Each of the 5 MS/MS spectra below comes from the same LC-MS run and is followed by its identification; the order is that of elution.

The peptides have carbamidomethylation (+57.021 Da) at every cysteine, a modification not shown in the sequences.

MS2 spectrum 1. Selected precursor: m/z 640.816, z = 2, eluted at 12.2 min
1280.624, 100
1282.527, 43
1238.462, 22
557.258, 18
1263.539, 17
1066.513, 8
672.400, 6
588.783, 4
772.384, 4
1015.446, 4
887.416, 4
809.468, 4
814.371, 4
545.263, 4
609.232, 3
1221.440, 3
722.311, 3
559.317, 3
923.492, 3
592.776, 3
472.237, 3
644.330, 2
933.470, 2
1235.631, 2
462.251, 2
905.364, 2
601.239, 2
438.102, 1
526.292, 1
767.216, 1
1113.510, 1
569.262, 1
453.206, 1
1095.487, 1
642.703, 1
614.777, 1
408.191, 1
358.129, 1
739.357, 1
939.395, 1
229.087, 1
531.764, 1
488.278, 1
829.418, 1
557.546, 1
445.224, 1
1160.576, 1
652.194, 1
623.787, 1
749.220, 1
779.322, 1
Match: NNENHLAEALR (high)
Cleavages seen: 6 of 10
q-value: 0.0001
Species: Periconia digitata
Observed mass: 1279.617 Da
Fragment matches:
  488.278 y4
  559.317 y5
  672.400 y6
  809.468 y7
  923.492 y8
  462.251 y8 2+
  229.087 b2
  358.129 b3
  609.232 b5
  722.311 b6
  905.364 b8-NH3
  1280.624 precursor

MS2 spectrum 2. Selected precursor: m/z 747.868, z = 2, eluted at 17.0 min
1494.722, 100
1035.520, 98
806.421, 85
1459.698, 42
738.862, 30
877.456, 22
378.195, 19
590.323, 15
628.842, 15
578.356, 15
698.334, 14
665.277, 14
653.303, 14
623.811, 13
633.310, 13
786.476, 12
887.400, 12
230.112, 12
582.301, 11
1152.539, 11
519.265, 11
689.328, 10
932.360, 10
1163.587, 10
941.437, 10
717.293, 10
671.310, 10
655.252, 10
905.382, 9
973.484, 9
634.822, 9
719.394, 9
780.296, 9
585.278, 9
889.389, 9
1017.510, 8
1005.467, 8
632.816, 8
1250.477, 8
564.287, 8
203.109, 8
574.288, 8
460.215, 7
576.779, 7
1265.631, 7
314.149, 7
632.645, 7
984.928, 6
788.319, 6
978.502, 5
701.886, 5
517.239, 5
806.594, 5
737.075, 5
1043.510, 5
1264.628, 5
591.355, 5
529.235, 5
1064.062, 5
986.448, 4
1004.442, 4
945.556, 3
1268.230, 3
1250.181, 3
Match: VMTQGTASEVISSGK (very high)
Cleavages seen: 10 of 14
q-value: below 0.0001
Species: Periconia digitata
Observed mass: 1493.721 Da
Fragment matches:
  378.195 y4
  719.394 y7
  806.421 y8
  877.456 y9
  978.502 y10
  1035.520 y11
  1163.587 y12
  582.301 y12 2+
  1264.628 y13
  632.816 y13 2+
  698.334 y14 2+
  460.215 b4
  517.239 b5
  689.328 b7
  905.382 b9
  1017.510 y11-H2O
  623.811 y13-H2O 2+
  314.149 b3-H2O
  671.310 b7-H2O
  887.400 b9-H2O
  986.448 b10-H2O
  738.862 precursor-H2O 2+
  230.112 internal TQ
  1265.631 y13 M+1

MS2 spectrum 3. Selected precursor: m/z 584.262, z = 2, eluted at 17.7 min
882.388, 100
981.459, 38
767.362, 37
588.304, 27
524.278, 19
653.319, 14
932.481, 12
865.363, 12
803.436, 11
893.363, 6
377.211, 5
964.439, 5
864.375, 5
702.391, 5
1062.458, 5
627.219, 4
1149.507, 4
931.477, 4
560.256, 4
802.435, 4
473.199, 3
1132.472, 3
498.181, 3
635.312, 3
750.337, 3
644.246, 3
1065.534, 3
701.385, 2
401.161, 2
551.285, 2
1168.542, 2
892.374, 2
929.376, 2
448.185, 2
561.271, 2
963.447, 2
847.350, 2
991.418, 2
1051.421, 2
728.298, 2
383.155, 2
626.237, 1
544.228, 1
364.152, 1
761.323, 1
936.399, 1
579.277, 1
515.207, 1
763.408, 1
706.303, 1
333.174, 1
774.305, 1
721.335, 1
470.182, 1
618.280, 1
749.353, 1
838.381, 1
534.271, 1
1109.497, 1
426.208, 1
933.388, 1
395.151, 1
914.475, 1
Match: DAVDNEFTTR (very high)
Cleavages seen: 6 of 9
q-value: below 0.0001
Species: Periconia digitata
Observed mass: 1166.509 Da
Fragment matches:
  377.211 y3
  524.278 y4
  653.319 y5
  767.362 y6
  882.388 y7
  981.459 y8
  401.161 b4
  515.207 b5
  644.246 b6
  635.312 y5-H2O
  749.353 y6-H2O
  750.337 y6-NH3
  864.375 y7-H2O
  865.363 y7-NH3
  963.447 y8-H2O
  383.155 b4-H2O
  498.181 b5-NH3
  626.237 b6-H2O
  627.219 b6-NH3
Another precursor seems to contribute: SFETLPASSAR/2 at m/z 583.29, with y6 588.304, y7 701.385, y8 802.435, y9 931.477

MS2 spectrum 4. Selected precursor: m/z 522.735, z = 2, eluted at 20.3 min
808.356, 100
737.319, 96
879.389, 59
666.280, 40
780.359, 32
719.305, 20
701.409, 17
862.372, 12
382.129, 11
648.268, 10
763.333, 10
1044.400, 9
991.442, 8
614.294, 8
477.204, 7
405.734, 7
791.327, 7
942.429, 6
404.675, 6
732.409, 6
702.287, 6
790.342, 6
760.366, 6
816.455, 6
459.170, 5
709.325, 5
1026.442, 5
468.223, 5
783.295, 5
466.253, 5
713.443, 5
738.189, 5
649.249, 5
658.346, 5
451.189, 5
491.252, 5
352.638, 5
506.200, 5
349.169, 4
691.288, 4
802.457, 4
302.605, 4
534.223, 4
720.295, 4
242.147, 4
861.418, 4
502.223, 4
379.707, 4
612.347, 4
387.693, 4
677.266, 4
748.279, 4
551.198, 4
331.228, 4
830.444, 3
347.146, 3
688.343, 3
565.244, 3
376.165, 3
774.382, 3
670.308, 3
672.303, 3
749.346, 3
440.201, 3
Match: EHDLGNAAAF (very high)
Cleavages seen: 5 of 9
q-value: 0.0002
Species: Periconia digitata
Observed mass: 1043.455 Da
Fragment matches:
  382.129 b3
  666.280 b6
  737.319 b7
  808.356 b8
  404.675 b8 2+
  879.389 b9
  440.201 b9 2+
  760.366 y8-H2O
  477.204 b4-H2O
  534.223 b5-H2O
  648.268 b6-H2O
  649.249 b6-NH3
  719.305 b7-H2O
  720.295 b7-NH3
  790.342 b8-H2O
  791.327 b8-NH3
  862.372 b9-NH3
  709.325 a7
  780.359 a8

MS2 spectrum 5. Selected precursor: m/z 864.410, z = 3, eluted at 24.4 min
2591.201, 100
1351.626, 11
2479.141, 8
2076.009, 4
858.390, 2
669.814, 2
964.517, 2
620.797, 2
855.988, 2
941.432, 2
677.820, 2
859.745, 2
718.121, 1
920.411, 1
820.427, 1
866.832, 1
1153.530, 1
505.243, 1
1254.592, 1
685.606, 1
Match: LGETDSPRPDTAPTGSQEIDFETK (high)
Cleavages seen: 6 of 23
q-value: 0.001
Species: Periconia digitata
Observed mass: 2590.208 Da
Fragment matches:
  505.243 y8 2+
  1153.530 y10
  1254.592 y11
  1351.626 y12
  2076.009 y19
  620.797 b12 2+
  920.411 b18 2+
  858.390 precursor-H2O 3+
  2591.201 precursor

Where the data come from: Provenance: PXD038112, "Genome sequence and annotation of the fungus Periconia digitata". The sample was taken from Periconia digitata. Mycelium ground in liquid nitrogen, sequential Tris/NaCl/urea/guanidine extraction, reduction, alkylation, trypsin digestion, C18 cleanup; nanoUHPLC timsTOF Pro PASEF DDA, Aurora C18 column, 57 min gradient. Digestion: trypsin. Tandem mass spectra were obtained on timsTOF Pro.